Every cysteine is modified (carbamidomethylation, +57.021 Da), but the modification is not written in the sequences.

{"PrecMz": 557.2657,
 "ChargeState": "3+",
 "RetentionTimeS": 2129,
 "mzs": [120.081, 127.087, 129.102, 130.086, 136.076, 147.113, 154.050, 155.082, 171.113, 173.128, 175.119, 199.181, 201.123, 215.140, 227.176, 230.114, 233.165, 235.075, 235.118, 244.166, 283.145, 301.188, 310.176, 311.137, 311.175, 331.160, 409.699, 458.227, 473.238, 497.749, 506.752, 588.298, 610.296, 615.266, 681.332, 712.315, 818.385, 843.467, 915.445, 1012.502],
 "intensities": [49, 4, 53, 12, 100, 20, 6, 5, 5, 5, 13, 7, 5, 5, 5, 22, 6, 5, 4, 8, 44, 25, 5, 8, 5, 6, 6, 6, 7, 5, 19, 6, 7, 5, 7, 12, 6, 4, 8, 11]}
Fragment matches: 147.113 is y1+ +K | 244.166 is y2+ +P | 301.188 is y3+ +G | 473.238 is y5+ +GD | 610.296 is y6+ +H | 681.332 is y7+ +A | 818.385 is y8+ +H | 409.699 is y8++ | 915.445 is y9+ +P | 458.227 is y9++ | 1012.502 is y10+ +P | 506.752 is y10++ | 311.137 is b2+ +YF | 129.102 is y1-H2O+ | 130.086 is y1-NH3+ | 497.749 is y10-H2O++ | 283.145 is a2+ | 127.087 is GP-CO internal | 155.082 is GP internal | 173.128 is IS-CO internal | 201.123 is IS internal | 235.075 is SM[+15.9949] internal | 235.118 is PH internal | 615.266 is PHAHGD internal | 120.081 is immonium F | 136.076 is immonium Y
Proposed sequence: YFISM[+15.9949]PPHAHGDGPK - 0.99
Theoretical neutral mass: 1668.7719 Da
Error: +2.0 ppm
Matched intensity: 80%
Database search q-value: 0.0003
Source protein: Outer membrane hemin-binding protein A (TDE_2056, Q73L10)
Observed mass: 1668.775 Da

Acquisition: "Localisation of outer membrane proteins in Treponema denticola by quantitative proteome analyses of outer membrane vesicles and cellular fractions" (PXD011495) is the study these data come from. Species: Treponema denticola ATCC 35405. Sample details: strain: ATCC 35405. Protease: trypsin. How were the spectra acquired? On Q Exactive, using HCD.